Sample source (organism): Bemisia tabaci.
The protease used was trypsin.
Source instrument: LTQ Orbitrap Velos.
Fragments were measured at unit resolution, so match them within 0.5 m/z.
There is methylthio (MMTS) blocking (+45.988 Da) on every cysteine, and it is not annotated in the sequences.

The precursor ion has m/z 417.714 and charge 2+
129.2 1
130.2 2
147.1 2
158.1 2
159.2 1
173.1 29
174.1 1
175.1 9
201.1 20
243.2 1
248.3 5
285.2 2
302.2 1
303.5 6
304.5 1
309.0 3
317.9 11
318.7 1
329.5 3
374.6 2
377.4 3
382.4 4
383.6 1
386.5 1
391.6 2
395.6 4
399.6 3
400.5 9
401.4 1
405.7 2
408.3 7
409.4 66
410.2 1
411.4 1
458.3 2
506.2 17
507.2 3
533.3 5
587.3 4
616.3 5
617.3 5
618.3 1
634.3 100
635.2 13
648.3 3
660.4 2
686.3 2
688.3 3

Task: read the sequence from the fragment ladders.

The precursor is at m/z 417.714, its charge is 2+, and its neutral mass is 833.413 Da.

Reading the y ions from the C-terminus, with water plus a proton (19.018) as the start:
y2 248.3: +229.3 = a gap, perhaps D + N, or K/Q + T
y4 506.2: +257.9 = a mass that would fit E + E
y5 634.3: +128.1 = K/Q
Step from the last y ion to MH+: 200.1 = a gap, perhaps A + E, or L/I + S, or T + V

Take a proton (1.007) as the start and read the b series from the N-terminus:
b2 201.1: +200.1 = a gap, perhaps A + E, or L/I + S, or T + V
b ion 587.3: +386.2 = a gap (residues unknown)
b ion 688.3: +101.0 = T
Gap between the last b ion and the whole peptide (MH+, less water): 128.1 = K/Q

Putting the steps together: {200.1}(K/Q){257.9}T(K/Q). This is not a full sequence.

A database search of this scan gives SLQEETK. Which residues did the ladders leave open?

200.1: SL, 200.116 by calculation
257.9: EE, 258.085 by calculation
The peptide's calculated mass is 833.413 Da.

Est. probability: 99%
Ion assignments: 634.3 is y5, 173.1 is a2, 201.1 is b2, 506.2 is y4, 635.2 is y5 iso1, 317.9 is y5²⁺, 617.3 is y5-NH3, 248.3 is y2, 616.3 is y5-H2O, 587.3 is b5, 688.3 is b6, 507.2 is y4 iso1, 618.3 is y5-NH3 iso1